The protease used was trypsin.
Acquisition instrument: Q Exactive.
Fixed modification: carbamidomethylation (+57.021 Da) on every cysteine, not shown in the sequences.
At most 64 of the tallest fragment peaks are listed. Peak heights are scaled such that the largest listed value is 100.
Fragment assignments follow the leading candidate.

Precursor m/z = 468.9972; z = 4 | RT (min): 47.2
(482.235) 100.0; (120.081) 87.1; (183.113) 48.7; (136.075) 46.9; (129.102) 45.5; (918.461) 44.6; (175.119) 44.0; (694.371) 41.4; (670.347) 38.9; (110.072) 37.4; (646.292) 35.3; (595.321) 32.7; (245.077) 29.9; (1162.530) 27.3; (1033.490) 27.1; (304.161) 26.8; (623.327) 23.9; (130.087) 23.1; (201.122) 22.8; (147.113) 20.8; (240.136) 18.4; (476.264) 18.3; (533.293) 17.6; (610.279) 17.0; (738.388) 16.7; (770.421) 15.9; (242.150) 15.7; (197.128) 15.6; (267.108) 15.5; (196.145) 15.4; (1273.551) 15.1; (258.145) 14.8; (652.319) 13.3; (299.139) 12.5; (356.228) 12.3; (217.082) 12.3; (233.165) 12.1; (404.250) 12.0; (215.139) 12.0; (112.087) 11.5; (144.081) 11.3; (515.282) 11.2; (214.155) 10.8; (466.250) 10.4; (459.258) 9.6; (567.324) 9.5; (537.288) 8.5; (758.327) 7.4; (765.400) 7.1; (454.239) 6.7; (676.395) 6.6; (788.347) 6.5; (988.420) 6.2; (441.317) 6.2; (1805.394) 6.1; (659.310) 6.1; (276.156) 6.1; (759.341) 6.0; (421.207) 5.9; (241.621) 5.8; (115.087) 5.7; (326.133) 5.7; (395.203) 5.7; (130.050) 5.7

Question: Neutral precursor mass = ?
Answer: 1871.960 Da, i.e. (m/z − 1.00728) × 4.

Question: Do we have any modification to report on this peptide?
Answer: None.

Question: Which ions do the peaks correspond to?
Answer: {"y1": 175.12, "y2": 304.16, "y7": 918.46, "y8": 1033.49, "y9": 1162.53, "y10^2": 646.29, "b3": 356.23, "y5-17": 659.31, "y6-17": 788.35, "y10-18": 1273.55, "immonium R-17": 112.09}

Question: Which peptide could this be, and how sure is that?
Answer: KVQLIEEDLERSEER
Probability correct: 99%

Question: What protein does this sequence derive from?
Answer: Tropomyosin-1 (408414, A0A7M7GLV1), residues 91 to 105.

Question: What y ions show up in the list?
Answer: y1, y2, y7, y8, y9 and y10.